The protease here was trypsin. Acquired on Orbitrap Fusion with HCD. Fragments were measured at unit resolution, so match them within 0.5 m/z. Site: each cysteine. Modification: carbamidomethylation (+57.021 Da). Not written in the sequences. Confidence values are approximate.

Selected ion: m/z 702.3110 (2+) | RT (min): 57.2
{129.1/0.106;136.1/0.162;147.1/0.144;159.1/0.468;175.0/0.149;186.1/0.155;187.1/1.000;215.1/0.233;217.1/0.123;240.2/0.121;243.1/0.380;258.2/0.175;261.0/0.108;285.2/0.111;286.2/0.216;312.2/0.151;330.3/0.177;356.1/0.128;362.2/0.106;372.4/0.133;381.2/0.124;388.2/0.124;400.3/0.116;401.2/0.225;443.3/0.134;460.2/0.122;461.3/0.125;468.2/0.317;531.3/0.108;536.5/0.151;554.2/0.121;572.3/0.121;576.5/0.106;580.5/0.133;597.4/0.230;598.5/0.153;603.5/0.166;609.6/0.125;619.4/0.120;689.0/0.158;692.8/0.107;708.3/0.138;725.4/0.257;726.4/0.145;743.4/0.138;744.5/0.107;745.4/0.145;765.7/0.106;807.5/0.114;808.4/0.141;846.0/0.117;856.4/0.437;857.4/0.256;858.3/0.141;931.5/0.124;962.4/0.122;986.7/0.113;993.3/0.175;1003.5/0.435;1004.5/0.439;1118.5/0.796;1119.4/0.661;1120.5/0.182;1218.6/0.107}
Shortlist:
1) DAVDFMQESSFK	confident
PTMs: none
Formula: C61H90N14O22S
Calculated monoisotopic mass: 1402.6075 Da
Precursor mass error: -0.0 ppm
Matched intensity: 50%
Backbone bonds with an ion: 9 of 11
Precursor neutral mass: 1402.607 Da
Order not fixed by the main ion series: D1-A2, S10-F11
Peak labels:
{129.1/0.106 (y1-H2O+);136.1/0.162 (none);147.1/0.144 (y1+);159.1/0.468 (a2+);175.0/0.149 (none);186.1/0.155 (none);187.1/1.000 (b2+);215.1/0.233 (none);217.1/0.123 (none);240.2/0.121 (none);243.1/0.380 (none);258.2/0.175 (a3+);261.0/0.108 (none);285.2/0.111 (none);286.2/0.216 (b3+);312.2/0.151 (none);330.3/0.177 (none);356.1/0.128 (none);362.2/0.106 (none);372.4/0.133 (none);381.2/0.124 (y3+);388.2/0.124 (none);400.3/0.116 (none);401.2/0.225 (b4+);443.3/0.134 (none);460.2/0.122 (none);461.3/0.125 (none);468.2/0.317 (y4+);531.3/0.108 (none);536.5/0.151 (none);554.2/0.121 (none);572.3/0.121 (none);576.5/0.106 (none);580.5/0.133 (none);597.4/0.230 (y5+);598.5/0.153 (none);603.5/0.166 (none);609.6/0.125 (y10++);619.4/0.120 (none);689.0/0.158 (none);692.8/0.107 (none);708.3/0.138 (y6-NH3+);725.4/0.257 (y6+);726.4/0.145 (y6+ isotope);743.4/0.138 (none);744.5/0.107 (none);745.4/0.145 (none);765.7/0.106 (none);807.5/0.114 (b7+);808.4/0.141 (none);846.0/0.117 (none);856.4/0.437 (y7+);857.4/0.256 (y7+ isotope);858.3/0.141 (none);931.5/0.124 (none);962.4/0.122 (none);986.7/0.113 (none);993.3/0.175 (none);1003.5/0.435 (y8+);1004.5/0.439 (none);1118.5/0.796 (y9+);1119.4/0.661 (y9+ isotope);1120.5/0.182 (none);1218.6/0.107 (none)}